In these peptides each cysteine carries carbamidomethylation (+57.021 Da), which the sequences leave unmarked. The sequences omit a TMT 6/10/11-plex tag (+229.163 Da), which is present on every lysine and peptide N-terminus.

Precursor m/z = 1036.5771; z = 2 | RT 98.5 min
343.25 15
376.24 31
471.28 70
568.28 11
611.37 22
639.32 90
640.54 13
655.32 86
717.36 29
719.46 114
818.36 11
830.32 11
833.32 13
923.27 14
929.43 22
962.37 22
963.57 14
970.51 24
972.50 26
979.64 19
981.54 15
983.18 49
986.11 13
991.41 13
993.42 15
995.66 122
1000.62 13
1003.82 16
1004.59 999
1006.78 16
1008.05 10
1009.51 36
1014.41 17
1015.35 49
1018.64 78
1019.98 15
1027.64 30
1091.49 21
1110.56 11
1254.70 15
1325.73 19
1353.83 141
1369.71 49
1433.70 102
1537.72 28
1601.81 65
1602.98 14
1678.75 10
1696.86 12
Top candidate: IQPAPPEEYVPM[+15.9949]VK, very high, 99%
Modified residues: oxidation on M12
Theoretical neutral mass: 2071.1429 Da
Explained intensity: 29%
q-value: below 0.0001
Protein's organism: Mus musculus
Residues whose order the peaks leave open: I1-Q2, P3-A4, P5-E7, Y9-V10, P11-V13
Ions assigned: y1+ 376.24 | y6+ 981.54 | y10+ 1433.70 | y10++ 717.36 | y12+ 1601.81 | b2+ 471.28 | b4+ 639.32 | b7+ 962.37 | b8+ 1091.49 | b10+ 1353.83 | b13+ 1696.86 | a4+ 611.37 | y4+ or b5-NH3+ 719.46 | parent-H2O++ 1027.64 | y12+ iso1 1602.98

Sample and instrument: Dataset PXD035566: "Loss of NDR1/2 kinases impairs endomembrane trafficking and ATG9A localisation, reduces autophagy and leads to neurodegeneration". Source organism: Mus musculus. Experimental condition: strain: C57BL/6J background; material: hippocampus; time: postnatal day 20; extract: total proteome (phospho-enrichment flow-through), high-pH reversed-phase fraction; tmt mix: 5 control and 5 Ndr1/2 double knockout hippocampi; fraction: high-pH fraction 4. Proteolytic enzyme: trypsin. For these measurements the instrument was Orbitrap Eclipse and fragmentation was done by CID. Fragment m/z values are accurate only to about 0.5.